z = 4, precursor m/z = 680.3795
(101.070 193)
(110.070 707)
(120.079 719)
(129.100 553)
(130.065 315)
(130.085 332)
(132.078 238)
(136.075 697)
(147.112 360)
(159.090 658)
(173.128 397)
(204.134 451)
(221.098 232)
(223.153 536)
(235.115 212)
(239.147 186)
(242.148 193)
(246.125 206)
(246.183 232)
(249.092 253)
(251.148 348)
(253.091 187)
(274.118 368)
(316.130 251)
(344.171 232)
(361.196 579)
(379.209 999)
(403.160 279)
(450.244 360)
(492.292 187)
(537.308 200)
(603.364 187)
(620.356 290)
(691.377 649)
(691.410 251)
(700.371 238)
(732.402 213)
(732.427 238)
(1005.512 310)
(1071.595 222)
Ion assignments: [(101.070, "Q immonium"), (110.070, "H immonium"), (129.100, "y1-H2O"), (130.085, "y1-NH3"), (136.075, "Y immonium"), (147.112, "y1"), (159.090, "W immonium"), (223.153, "internal HL-CO"), (242.148, "b2"), (246.125, "internal SW-CO"), (246.183, "y2"), (251.148, "internal HL"), (274.118, "internal SW"), (316.130, "internal WE"), (361.196, "b3-H2O"), (379.209, "b3"), (403.160, "internal SWE"), (450.244, "internal HLQA"), (492.292, "b4"), (537.308, "y5"), (620.356, "b5"), (691.377, "b6"), (700.371, "y6")]
Peptide candidates:
1. LQHLQAPLSWELVRPHIYGYAVK - about even
2. LQHIQAPLSWELVRPHIYGYAVK - about even
The I/L forms fit the peaks equally well.

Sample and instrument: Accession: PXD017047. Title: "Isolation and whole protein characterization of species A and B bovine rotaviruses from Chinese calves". organism=Bos taurus. Digest: trypsin. For these measurements the instrument was TripleTOF 5600.